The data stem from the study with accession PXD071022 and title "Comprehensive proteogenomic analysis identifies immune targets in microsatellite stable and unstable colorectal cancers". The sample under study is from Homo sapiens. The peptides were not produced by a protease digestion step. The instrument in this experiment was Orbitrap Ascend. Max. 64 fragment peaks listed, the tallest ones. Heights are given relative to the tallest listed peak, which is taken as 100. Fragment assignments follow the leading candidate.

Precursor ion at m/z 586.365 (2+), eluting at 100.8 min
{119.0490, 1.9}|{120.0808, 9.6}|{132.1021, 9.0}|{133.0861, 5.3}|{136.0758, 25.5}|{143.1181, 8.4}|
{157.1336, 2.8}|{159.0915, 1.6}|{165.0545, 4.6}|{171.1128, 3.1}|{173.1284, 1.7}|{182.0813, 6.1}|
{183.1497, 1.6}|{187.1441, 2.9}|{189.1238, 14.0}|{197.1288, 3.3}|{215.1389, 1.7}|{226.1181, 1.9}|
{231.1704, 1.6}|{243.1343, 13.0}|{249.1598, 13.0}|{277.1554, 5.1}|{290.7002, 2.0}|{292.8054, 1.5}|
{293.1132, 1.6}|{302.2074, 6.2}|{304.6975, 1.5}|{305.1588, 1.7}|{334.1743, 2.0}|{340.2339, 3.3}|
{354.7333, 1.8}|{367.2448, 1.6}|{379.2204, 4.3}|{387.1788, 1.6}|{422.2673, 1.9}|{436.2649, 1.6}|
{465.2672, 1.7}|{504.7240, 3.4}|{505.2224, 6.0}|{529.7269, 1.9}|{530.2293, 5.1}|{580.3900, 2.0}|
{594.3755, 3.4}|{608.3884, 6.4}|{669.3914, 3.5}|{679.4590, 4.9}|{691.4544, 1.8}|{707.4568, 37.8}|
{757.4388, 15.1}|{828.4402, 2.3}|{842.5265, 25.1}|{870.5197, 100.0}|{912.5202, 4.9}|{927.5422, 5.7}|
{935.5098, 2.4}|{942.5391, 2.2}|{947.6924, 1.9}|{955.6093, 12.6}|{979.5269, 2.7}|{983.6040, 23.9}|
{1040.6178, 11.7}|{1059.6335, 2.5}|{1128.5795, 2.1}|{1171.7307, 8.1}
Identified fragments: 132.1021 is y1, 136.0758 is immonium Y, 171.1128 is y2-H2O, 183.1497 is a2, 189.1238 is y2, 249.1598 is int(YI-CO), 277.1554 is int(YI), 302.2074 is y3, 304.6975 is b5^2, 334.1743 is int(YIG), 367.2448 is b3, 465.2672 is y4, 580.3900 is a5, 594.3755 is int(PRQLV), 608.3884 is b5, 679.4590 is a6, 707.4568 is b6, 757.4388 is int(PRQLVY), 842.5265 is a7, 870.5197 is b7, 955.6093 is a8, 983.6040 is b8, 1040.6178 is b9
Peptide matches:
  IPRQLVYIGL	99%
Modifications: none; Theoretical neutral mass: 1170.7125 Da; Explained intensity: 69%; Bond coverage: 6 of 9; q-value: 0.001; Observed mass: 1170.715 Da; Order taken from the database: I1-R3, Q4-L5